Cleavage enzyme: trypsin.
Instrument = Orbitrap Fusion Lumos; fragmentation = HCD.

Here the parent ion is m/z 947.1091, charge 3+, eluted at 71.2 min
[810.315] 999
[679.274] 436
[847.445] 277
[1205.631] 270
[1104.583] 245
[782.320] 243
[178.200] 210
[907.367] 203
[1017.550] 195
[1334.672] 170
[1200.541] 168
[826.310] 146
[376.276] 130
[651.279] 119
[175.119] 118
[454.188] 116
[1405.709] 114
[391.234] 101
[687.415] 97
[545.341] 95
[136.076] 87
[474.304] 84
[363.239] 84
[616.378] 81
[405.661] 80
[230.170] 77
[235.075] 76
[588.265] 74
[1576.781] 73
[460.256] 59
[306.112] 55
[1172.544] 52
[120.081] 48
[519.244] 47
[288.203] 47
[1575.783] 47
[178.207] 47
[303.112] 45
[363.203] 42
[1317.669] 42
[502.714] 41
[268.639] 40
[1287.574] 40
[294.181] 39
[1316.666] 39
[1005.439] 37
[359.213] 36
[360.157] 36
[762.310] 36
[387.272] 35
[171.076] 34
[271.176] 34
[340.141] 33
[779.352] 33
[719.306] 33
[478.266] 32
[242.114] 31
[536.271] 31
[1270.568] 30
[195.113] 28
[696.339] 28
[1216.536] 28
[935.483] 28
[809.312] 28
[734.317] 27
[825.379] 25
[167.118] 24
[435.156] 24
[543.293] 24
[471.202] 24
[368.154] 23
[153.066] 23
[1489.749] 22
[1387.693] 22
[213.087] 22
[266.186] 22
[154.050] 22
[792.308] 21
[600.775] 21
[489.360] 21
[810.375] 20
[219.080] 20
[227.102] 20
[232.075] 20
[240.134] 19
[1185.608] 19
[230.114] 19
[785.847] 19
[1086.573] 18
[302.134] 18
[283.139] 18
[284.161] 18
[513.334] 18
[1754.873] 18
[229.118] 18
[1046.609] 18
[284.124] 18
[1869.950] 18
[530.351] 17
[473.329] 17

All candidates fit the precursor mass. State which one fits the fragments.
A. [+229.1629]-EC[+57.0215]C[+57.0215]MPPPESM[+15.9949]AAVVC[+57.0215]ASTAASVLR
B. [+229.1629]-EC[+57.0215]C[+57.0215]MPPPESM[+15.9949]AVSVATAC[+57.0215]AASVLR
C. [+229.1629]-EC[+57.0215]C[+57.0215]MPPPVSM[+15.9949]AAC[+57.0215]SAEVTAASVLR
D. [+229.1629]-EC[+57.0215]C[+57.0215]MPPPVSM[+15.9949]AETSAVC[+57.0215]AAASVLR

Pick D, [+229.1629]-EC[+57.0215]C[+57.0215]MPPPVSM[+15.9949]AETSAVC[+57.0215]AAASVLR. Matching the b and y ions to the spectrum gives 11 for A, 13 for B, 15 for C and 20 for D.

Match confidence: near certain, 99%
Fragment matches: [(810.315, "b4"), (679.274, "b3"), (847.445, "y8"), (1205.631, "y12"), (1104.583, "y11"), (782.320, "a4"), (907.367, "b5"), (1017.550, "y10"), (1334.672, "y13"), (1200.541, "b8"), (651.279, "a3"), (175.119, "y1"), (1405.709, "y14"), (391.234, "int(PPPV)"), (687.415, "y7"), (545.341, "y5"), (474.304, "y4"), (616.378, "y6"), (230.170, "whole tag"), (235.075, "int(SM[+15.9949])"), (1576.781, "y16-CH4SO isotope"), (306.112, "int(SM[+15.9949]A)"), (1172.544, "a8"), (519.244, "b2"), (288.203, "y2"), (1575.783, "y16-CH4SO"), (303.112, "int(C[+57.0215]AA)"), (1317.669, "y13-H2O isotope"), (1287.574, "b9"), (294.181, "int(PPV)"), (1316.666, "y13-H2O"), (359.213, "b1"), (387.272, "y3"), (271.176, "y2-NH3"), (478.266, "int(PPPVS)"), (195.113, "int(PP)"), (167.118, "int(PP-CO)"), (435.156, "int(SM[+15.9949]AE)"), (1387.693, "y14-H2O"), (792.308, "b4-H2O"), (219.080, "int(M[+15.9949]A)"), (232.075, "int(C[+57.0215]A)"), (230.114, "int(AAS)"), (1086.573, "y11-H2O"), (302.134, "int(AET)"), (284.161, "int(PVS)"), (284.124, "int(AET-H2O)")]